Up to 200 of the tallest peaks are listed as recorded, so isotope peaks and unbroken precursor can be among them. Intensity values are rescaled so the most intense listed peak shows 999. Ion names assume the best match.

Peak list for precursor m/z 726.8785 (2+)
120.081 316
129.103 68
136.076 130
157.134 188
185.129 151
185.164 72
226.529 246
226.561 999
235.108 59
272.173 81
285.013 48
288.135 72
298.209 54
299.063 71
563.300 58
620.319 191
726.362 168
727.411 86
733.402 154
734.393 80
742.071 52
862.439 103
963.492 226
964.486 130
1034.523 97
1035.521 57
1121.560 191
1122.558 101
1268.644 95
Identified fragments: {"272.17": "y2", "563.30": "y4", "620.32": "y5", "733.40": "y6", "862.44": "y7", "963.49": "y8", "1034.52": "y9", "1121.56": "y10", "1268.64": "y11", "185.13": "b2", "157.13": "a2", "235.11": "internal-FS", "120.08": "imm F", "136.08": "imm Y", "1035.52": "y9 13C", "1122.56": "y10 13C"}
Proposed sequence: ALFSATELGYQPR, probability 99%
Modified residues: none
Elemental formula: C66H101N17O20
Intensity explained: 51%
Observed mass: 1451.742 Da
Order not fixed by the main ion series: A1-L2, Y10-Q11, P12-R13

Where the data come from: The analysed material came from Fomitopsis pinicola. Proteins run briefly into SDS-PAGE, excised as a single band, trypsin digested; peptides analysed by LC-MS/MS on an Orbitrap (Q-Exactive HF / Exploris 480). Peptides were produced with trypsin as the protease. The spectra were recorded on Orbitrap Exploris 480.